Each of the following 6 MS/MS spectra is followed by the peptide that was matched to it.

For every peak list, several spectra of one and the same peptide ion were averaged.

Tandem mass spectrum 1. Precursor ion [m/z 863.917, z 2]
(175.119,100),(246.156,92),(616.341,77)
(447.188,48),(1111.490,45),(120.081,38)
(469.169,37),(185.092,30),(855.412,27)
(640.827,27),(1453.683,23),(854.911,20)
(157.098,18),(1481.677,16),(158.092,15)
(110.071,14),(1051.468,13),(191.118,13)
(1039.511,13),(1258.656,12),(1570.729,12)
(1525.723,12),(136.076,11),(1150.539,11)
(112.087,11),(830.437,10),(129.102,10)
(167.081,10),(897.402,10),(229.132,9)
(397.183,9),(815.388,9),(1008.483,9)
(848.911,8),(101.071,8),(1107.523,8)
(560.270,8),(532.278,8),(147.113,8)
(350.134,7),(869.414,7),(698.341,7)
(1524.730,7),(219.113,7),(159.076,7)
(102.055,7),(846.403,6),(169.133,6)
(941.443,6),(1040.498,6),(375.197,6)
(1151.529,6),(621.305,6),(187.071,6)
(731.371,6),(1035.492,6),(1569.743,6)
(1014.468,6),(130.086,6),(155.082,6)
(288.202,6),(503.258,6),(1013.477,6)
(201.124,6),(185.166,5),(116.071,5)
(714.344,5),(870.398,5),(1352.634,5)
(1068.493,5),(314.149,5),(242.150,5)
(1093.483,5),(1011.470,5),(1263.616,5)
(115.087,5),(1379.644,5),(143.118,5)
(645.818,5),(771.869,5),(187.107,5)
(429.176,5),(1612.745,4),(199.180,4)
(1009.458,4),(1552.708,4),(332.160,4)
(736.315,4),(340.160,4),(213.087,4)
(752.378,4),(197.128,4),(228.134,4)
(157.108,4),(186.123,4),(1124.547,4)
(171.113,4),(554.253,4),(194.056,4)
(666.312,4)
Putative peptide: PSFDIVSEVDLQEAR, carrying a sodium ion in place of a proton (+21.982 Da) at an undetermined site
Chance of being right: 99%
Alternatives: none
Annotated peaks:
y1+ +R 175.119
y2+ +A 246.156
y3+ +E 375.197
y4+ +Q 503.258
y5+ +L 616.341
y6+ +D 731.371
y7+ +V 830.437
y9+ +SE[Cation:Na] 1068.493
y11++ +IV 640.827
y12++ +D 698.341
y13++ +F 771.869
y14++ +S 815.388
b2+ +PS 185.092
b3+ +F 332.160
b4+ +D 447.188
b5+ +I 560.270
b8+ +VSE[Cation:Na] 897.402
b10+ +VD 1111.490
b12+ +LQ 1352.634
b13+ +E 1481.677
b14+ +A 1552.708
y1-H2O+ 157.108
y1-NH3+ 158.092
y2-NH3+ 229.132
y6-NH3+ 714.344
y9-NH3+ 1051.468
y10-NH3+ 1150.539
y11-NH3+ 1263.616
y13-H2O+ 1524.730
y13-NH3+ 1525.723
y14-NH3+ 1612.745
b2-H2O+ 167.081
b3-H2O+ 314.149
b4-H2O+ 429.176
b10-H2O+ 1093.483
a2+ 157.098
a5+ 532.278
a8+ 869.414
a13+ 1453.683
p-H2O++ 854.911
VS internal 187.107
LQ internal 242.150
SFD internal 350.134
Imm-Q 101.071
Imm-E 102.055
Imm-R-NH3 112.087
Imm-F 120.081
p-H2O++ isotope 855.412
y10-NH3+ isotope 1151.529

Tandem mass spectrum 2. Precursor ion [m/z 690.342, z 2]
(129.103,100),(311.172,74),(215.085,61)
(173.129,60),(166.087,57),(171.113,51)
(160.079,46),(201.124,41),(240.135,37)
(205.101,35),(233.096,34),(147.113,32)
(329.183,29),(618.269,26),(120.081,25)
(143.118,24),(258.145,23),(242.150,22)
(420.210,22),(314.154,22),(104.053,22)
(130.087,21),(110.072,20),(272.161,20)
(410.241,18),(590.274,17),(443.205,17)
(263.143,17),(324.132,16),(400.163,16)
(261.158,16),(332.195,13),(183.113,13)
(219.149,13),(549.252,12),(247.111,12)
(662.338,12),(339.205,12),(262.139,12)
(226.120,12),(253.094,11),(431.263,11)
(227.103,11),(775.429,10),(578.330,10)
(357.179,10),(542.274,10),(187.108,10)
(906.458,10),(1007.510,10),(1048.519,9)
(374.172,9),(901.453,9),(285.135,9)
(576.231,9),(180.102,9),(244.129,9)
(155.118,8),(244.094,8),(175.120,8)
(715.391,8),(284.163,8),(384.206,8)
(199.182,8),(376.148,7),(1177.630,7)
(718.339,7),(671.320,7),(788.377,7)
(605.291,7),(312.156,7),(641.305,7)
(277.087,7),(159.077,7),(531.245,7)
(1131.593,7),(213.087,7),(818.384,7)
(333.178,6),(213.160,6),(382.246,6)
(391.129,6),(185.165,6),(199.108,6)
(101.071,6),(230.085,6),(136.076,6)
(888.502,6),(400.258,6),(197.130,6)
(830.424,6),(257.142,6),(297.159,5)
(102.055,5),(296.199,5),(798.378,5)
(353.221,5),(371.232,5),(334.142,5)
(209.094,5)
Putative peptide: MTVFADHFVANK
Chance of being right: 99%
Alternatives: none
Molecular formula: C63H94N16O17S; Share of listed intensity explained: 32%
Annotated peaks:
y1+ +K 147.113
y2+ +N 261.158
y3+ +A 332.195
y4+ +V 431.263
y5+ +F 578.330
y6+ +H 715.391
y7+ +D 830.424
y8+ +A 901.453
b2+ +MT 233.096
y1-H2O+ 129.103
y1-NH3+ 130.087
y2-NH3+ 244.129
b2-H2O+ 215.085
b3-H2O+ 314.154
a2+ 205.101
ADH internal 324.132
FAD internal 334.142
HFV internal 384.206
DHF internal 400.163
Imm-M 104.053
Imm-H 110.072
Imm-F 120.081

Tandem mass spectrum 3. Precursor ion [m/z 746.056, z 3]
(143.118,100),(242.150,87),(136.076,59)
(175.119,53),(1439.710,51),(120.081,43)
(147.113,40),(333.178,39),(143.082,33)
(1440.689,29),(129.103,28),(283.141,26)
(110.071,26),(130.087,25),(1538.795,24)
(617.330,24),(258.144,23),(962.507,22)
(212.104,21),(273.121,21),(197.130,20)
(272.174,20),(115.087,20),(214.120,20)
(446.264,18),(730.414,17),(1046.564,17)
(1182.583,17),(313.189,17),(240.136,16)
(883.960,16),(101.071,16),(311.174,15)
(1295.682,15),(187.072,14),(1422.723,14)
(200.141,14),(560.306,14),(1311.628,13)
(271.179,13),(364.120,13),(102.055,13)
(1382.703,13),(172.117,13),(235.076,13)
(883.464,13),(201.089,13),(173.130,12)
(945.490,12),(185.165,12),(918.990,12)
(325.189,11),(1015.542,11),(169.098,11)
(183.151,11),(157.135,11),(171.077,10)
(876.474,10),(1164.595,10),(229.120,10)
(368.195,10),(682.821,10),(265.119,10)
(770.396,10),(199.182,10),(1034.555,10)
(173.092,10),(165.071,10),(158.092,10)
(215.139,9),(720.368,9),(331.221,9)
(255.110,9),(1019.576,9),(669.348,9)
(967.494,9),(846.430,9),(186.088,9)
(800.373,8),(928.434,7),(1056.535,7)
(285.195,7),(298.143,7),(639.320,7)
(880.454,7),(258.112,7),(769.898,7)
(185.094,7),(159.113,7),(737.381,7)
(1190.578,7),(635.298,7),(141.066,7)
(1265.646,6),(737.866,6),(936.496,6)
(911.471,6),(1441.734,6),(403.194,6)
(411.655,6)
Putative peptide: VAAASAGGIVGSLSQSQLGNLGEK with a sodium ion in place of a proton (+21.982 Da); the site is not settled
Chance of being right: 99%
Alternatives: none
Annotated peaks:
y1+ +K-[Cation:Na] 169.098
y2+ +E 298.143
y6+ 639.320
y8+ +QL 880.454
y9+ +S 967.494
y11+ +SQ 1182.583
y12+ +L 1295.682
y13+ +S 1382.703
y14+ +G 1439.710
y14++ 720.368
y15+ +V 1538.795
y15++ 769.898
y18++ +GGI 883.464
y19++ +A 918.990
y20++ +S 962.507
b3+ +VAA 242.150
b4+ +A 313.189
y2-NH3++ 141.066
y5-NH3++ 283.141
y7-NH3++ 368.195
y11-H2O+ 1164.595
y14-NH3+ 1422.723
y17-NH3++ 846.430
a2+ 143.118
a4+ 285.195
AGG internal 186.088
AAA internal 214.120
GSL-H2O internal 240.136
GSL internal 258.144
SAGG internal 273.121
Imm-Q 101.071
Imm-E 102.055
y15++ isotope 770.396
y18++ isotope 883.960

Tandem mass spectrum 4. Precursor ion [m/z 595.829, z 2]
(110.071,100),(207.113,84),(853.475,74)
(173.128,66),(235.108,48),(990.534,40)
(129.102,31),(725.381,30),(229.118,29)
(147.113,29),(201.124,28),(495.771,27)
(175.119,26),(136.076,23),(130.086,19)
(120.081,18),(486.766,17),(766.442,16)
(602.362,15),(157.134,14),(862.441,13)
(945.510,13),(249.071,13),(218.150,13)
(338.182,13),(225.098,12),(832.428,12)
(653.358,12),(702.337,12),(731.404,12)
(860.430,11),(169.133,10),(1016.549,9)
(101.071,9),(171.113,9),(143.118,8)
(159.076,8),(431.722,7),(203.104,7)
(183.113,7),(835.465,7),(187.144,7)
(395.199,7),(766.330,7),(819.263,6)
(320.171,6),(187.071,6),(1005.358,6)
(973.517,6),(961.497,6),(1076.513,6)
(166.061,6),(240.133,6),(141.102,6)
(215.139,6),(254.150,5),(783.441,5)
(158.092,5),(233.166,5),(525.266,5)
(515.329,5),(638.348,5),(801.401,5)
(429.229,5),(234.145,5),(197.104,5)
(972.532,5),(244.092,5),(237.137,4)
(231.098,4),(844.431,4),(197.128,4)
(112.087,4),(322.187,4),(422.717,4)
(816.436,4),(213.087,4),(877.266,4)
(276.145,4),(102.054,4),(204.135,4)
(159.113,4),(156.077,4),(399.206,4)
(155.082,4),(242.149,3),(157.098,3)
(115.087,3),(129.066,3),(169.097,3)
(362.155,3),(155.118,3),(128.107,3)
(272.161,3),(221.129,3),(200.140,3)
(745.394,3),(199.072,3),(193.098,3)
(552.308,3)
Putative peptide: TVHSLTQALAK plus a sodium ion in place of a proton (+21.982 Da), site not determined
Chance of being right: 99%
Alternatives: none
Annotated peaks:
y1+ +K-[Cation:Na] 169.097
y2+ +A 240.133
y5+ +QAL 552.308
y6+ +T 653.358
y7+ +L 766.442
y8+ +S 853.475
y9+ +H 990.534
y9++ 495.771
b2+ +TV 201.124
b3+ +H 338.182
y8-H2O+ 835.465
y9-H2O+ 972.532
y9-H2O++ 486.766
b2-H2O+ 183.113
a2+ 173.128
Imm-Q 101.071
Imm-H 110.071

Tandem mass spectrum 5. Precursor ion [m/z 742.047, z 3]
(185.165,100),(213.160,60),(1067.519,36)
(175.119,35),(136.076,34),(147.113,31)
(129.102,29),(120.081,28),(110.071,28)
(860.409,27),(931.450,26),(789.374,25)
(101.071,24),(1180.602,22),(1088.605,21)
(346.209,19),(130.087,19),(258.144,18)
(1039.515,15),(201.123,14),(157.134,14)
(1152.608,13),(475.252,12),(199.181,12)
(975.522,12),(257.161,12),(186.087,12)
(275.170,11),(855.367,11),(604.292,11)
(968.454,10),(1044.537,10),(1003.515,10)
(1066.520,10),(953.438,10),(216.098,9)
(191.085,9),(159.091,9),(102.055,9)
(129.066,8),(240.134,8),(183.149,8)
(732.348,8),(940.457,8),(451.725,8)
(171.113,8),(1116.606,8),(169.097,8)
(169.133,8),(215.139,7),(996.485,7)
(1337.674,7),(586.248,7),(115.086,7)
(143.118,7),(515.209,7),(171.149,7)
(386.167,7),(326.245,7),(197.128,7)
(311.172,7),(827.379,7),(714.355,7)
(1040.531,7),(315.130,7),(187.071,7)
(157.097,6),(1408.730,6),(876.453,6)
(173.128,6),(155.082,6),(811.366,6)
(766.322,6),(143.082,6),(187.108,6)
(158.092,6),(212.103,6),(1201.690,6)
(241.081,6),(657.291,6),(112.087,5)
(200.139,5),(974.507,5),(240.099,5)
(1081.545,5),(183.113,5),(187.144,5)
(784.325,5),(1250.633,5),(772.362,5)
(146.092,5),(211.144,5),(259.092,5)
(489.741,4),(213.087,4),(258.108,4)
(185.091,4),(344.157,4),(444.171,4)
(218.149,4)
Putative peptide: VILSQQM[Oxidation]ASAIIAAGQEEAQK with a sodium ion in place of a proton (+21.982 Da) (unlocalised)
Chance of being right: 99%
Alternatives: none
Annotated peaks:
y1+ +K 147.113
y2+ +Q 275.170
y3+ +A 346.209
y4+ +E 475.252
y7+ +GQE[Cation:Na] 811.366
y9+ +AA 953.438
y10+ +I 1066.520
y12+ +AI 1250.633
y13+ +S 1337.674
y14+ +A 1408.730
b2+ +VI 213.160
b3+ +L 326.245
b9+ 974.507
y1-H2O+ 129.102
y1-NH3+ 130.087
y2-H2O+ 257.161
y2-NH3+ 258.144
a2+ 185.165
SQQ internal 344.157
Imm-Q 101.071
Imm-E 102.055

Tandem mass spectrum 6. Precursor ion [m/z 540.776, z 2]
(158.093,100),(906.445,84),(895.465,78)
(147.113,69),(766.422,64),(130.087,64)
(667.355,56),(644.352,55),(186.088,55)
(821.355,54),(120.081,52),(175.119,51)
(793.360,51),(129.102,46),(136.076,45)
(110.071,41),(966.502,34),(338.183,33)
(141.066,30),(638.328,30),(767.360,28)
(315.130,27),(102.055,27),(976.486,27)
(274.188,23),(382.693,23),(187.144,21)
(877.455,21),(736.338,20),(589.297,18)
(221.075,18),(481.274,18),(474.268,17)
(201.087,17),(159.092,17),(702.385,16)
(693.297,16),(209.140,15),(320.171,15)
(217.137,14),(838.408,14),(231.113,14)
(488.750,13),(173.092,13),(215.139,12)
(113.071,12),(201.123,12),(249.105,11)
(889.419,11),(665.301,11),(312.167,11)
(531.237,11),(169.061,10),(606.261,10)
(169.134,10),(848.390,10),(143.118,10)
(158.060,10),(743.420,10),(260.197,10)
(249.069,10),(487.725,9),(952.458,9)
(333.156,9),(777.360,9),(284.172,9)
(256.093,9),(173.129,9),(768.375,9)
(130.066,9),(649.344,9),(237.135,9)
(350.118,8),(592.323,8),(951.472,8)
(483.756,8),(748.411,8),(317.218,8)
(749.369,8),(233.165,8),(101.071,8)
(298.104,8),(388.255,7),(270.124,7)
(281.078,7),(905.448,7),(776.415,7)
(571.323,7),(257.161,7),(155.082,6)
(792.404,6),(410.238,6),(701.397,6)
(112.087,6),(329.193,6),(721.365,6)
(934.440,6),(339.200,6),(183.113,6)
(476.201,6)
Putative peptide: NAEVWAAGLK with a sodium ion in place of a proton (+21.982 Da) (unlocalised)
Chance of being right: 99%
Alternatives: none
Annotated peaks:
y3+ +GLK-[Cation:Na] 339.200
y4+ +A 410.238
y5+ +A 481.274
y6+ +W 667.355
y7+ +V 766.422
y8+ +E 895.465
y9+ +A 966.502
y9++ 483.756
b2+ +NA 186.088
b3+ +E 315.130
y8-H2O+ 877.455
b2-NH3+ 169.061
b3-NH3+ 298.104
a2+ 158.093
Imm-E 102.055
Imm-W 159.092

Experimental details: Source organism: Escherichia coli. MS2 fragmentation method: HCD.